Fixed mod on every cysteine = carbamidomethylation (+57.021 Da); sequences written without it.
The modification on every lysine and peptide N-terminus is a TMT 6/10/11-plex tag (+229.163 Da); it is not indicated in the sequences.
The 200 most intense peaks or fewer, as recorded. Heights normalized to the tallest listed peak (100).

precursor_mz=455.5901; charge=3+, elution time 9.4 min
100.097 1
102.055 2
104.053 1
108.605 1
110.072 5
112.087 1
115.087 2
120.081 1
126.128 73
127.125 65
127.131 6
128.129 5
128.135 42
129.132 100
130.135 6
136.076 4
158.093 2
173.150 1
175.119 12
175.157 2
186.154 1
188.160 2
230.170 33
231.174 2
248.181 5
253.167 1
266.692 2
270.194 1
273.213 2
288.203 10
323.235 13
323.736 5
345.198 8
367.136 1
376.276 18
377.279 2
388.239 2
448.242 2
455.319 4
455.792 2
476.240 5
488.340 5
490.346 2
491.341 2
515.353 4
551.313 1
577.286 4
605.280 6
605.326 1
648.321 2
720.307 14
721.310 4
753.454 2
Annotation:
| m/z | ion |
|---|---|
| 102.055 | imm. E |
| 104.053 | imm. M |
| 112.087 | imm. R-NH3 |
| 126.128 | reporter |
| 127.125 | reporter |
| 127.131 | reporter |
| 128.129 | reporter |
| 128.135 | reporter |
| 129.132 | reporter |
| 130.135 | reporter |
| 230.170 | whole tag |
| 231.174 | whole tag M+1 |
| 266.692 | y_2^2+ |
| 270.194 | int. LR |
| 323.235 | y_3^2+ |
| 323.736 | y_3^2+ M+1 |
| 345.198 | b_1 |
| 376.276 | y_1 |
| 377.279 | y_1 M+1 |
| 448.242 | a_2 |
| 476.240 | b_2 |
| 515.353 | y_2-NH3 |
| 577.286 | a_3 |
| 605.280 | b_3 |
| 720.307 | b_4 |
| 721.310 | b_4 M+1 |
Interpretation: DMEDLRK
Reliability: secure, 99%
Mods: only the fixed ones
Formula: C52[13C]8H103N13[15N]2O18S
Calculated mass: 1363.7535 Da
Precursor error: -3.7 ppm
Intensity explained: 85%
Source protein: Apolipoprotein A-Ib (apoa1b, A0A0R4IKF0)
Position in protein: 105-111
Order taken from the database: none

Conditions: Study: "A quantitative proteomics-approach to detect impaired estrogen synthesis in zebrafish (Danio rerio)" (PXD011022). Species of origin: Danio rerio. Experimental condition: material: testis; time: 21 days exposure. The protein sample was treated with trypsin for digestion. Instrument: Q Exactive.